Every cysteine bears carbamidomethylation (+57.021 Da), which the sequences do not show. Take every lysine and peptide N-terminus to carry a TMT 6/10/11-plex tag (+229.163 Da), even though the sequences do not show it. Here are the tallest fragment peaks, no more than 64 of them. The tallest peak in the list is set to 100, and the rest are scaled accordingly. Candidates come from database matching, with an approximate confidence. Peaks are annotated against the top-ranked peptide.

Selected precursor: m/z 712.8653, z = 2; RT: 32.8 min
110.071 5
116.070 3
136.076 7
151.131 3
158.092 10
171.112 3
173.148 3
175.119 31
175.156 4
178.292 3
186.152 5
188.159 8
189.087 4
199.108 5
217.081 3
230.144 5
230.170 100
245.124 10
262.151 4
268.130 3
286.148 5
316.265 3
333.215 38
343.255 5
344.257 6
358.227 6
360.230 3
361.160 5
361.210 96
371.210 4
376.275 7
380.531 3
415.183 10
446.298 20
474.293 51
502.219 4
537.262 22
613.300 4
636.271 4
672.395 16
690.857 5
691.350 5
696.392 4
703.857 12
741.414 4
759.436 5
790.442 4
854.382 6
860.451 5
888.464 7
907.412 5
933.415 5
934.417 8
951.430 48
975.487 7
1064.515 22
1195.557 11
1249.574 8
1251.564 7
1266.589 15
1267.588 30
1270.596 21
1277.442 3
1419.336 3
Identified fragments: y1-NH3 158.092 | PT-CO internal 171.112 | y1 175.119 | TS internal 189.087 | PT internal 199.108 | SE internal 217.081 | tag ion 230.170 | y2-NH3 245.124 | y2 262.151 | a1 333.215 | b1 361.210 | PTSE internal 415.183 | a2 446.298 | b2 474.293 | y5 537.262 | b4 672.395 | parent-H2O^2 703.857 | b5-H2O 741.414 | y8 854.382 | b6 888.464 | y9-NH3 934.417 | y9 951.430 | y10 1064.515
Peptide: MLPTSESSTSR 99%
PTMs: only the fixed ones; Explained intensity: 68%; Cleavages seen: 7 of 10; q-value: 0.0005; Protein's organism: Mus musculus; Neutral mass: 1423.716 Da

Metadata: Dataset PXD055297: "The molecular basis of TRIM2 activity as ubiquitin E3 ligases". The study's record names Homo sapiens and Mus musculus. Conditions of this sample: method: TMT isobaric labelling, high pH reversed-phase fractionation, nanoLC-MS/MS DDA; fraction: fraction 10. For digestion, trypsin was used. Spectra were acquired by HCD fragmentation.